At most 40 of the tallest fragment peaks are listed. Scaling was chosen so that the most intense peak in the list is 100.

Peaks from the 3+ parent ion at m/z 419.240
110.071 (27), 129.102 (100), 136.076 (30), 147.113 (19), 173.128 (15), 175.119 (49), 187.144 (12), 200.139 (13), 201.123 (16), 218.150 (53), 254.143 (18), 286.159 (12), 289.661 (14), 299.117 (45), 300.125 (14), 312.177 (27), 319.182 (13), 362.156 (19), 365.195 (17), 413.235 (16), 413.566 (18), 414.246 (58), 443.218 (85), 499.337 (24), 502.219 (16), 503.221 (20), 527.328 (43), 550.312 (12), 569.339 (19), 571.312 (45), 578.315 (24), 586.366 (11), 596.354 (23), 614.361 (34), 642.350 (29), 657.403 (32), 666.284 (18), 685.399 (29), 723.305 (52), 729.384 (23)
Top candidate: RVTGLSAKMHR, probability 0.99
Modifications: none | Chemical formula: C52H94N20O14S | Protein: Small ribosomal subunit protein bS18 (Amuc_0094, B2ULP5) | Location: 55-65 | Neutral mass: 1254.698 Da | Residues whose order the peaks leave open: R1-G4
Matched peaks:
ion	m/z
y3	443.218
b4	414.246
y1	175.119
y4	571.312
b5	527.328
b6	614.361
a7	657.403
y5	642.350
b7	685.399
y2	312.177
Imm-H	110.071
a5	499.337
y6	729.384
b6-H2O	596.354
p-NH3 3+	413.566
y6 2+	365.195
internal-VT	201.123
p-H2O 3+	413.235
internal-VT-CO	173.128
internal-AK	200.139
y4 2+	286.159
a6	586.366

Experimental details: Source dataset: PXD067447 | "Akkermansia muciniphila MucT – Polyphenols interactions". The sample was prepared from Akkermansia muciniphila ATCC BAA-835. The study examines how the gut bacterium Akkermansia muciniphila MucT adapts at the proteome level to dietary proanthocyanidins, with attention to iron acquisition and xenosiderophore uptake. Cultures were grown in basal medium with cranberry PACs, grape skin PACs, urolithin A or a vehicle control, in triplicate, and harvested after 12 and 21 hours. Experimental condition: strain: MucT (ATCC BAA-835); material: cells; medium: basal medium; treatment: vehicle control; time: 21 h. Digestion protease: trypsin. Setup: Orbitrap Exploris 480, HCD.